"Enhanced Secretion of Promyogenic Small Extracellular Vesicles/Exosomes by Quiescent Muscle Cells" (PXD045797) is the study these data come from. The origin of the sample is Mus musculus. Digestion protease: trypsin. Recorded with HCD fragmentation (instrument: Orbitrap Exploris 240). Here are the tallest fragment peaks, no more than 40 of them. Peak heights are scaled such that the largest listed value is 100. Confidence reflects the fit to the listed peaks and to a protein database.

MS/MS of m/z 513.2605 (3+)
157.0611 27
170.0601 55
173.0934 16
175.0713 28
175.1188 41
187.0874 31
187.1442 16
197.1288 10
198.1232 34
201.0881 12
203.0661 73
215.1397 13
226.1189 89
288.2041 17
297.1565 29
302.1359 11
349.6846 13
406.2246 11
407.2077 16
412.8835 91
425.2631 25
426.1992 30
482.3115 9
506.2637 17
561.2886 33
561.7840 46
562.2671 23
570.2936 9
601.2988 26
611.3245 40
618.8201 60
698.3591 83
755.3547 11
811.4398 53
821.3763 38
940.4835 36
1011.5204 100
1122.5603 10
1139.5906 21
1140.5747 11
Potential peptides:
1. SDVPQAEISGEHLR, very high
PTMs: none
Error: +4.2 ppm
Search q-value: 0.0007
Protein match: Glypican-1 (Gpc1, Q9QZF2)
Location: 47-60
Specificity: one end was not made by the enzyme
Labelled peaks: internal AE-CO 173.09, a2 175.07, y1 175.12, internal VP 197.13, internal PQ-CO 198.12, internal AE 201.09, b2 203.07, internal PQ 226.12, y2 288.20, internal PQA 297.16, b3 302.14, y6++ 349.68, y7++ 406.22, y11+++ 412.88, y3 425.26, internal PQAE 426.20, y9++ 506.26, y10-H2O++ 561.29, y10-NH3++ 561.78, y10++ 570.29, y5 611.32, y11++ 618.82, y6 698.36, y7 811.44, y8 940.48, y9 1011.52, y10-NH3 1122.56, y10 1139.59